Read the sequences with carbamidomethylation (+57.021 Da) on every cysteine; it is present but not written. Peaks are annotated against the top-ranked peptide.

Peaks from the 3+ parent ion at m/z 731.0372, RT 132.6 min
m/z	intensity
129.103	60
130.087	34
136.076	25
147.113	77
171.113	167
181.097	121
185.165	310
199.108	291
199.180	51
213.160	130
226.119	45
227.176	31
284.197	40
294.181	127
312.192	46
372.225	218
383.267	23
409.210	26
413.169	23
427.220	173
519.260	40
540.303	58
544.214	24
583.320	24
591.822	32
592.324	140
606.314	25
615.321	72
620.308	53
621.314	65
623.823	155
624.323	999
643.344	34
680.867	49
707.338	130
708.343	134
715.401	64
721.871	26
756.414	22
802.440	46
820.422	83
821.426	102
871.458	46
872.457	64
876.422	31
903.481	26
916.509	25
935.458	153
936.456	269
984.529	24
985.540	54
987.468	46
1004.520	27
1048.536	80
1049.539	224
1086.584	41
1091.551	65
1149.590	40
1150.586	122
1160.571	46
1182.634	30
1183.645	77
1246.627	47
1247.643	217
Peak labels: 147.113 is y1, 715.401 is y7, 802.440 is y8, 903.481 is y9, 1004.520 is y10, 1091.551 is y11, 227.176 is b2, 284.197 is b3, 383.267 is b4, 987.468 is b9, 129.103 is y1-H2O, 130.087 is y1-NH3, 199.180 is a2
Assignment: ILGVCSDNQLSTTSPETVAAK (90%)
PTMs: only the fixed ones
Elemental formula: C91H155N25O35S
Calculated monoisotopic mass: 2190.0838 Da
Precursor mass error: +2.7 ppm
Share of listed intensity explained: 10%
Cleavages seen: 10 of 20
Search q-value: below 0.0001
Protein's organism: Homo sapiens
Measured neutral mass: 2190.090 Da
Residues the ladder does not order: C5-Q9, P15-A20
Looks chimeric with: VLPTIDLSTM(+15.99)PQK/2 at m/z 729.90, with 213.160 is b2, 372.225 is y3, 519.260 is y4, 620.308 is y5, 707.338 is y6, 820.422 is y7, 935.458 is y8, 1048.536 is y9, 1149.590 is y10

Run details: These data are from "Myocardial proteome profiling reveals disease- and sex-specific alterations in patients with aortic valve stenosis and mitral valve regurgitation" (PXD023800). The sample was sourced from Homo sapiens. The sample: run type: pooled QC; method: Q Exactive HF-X, label-free data-dependent acquisition, unfractionated. Digestion of the proteins employed trypsin. Precursor fragmentation: HCD.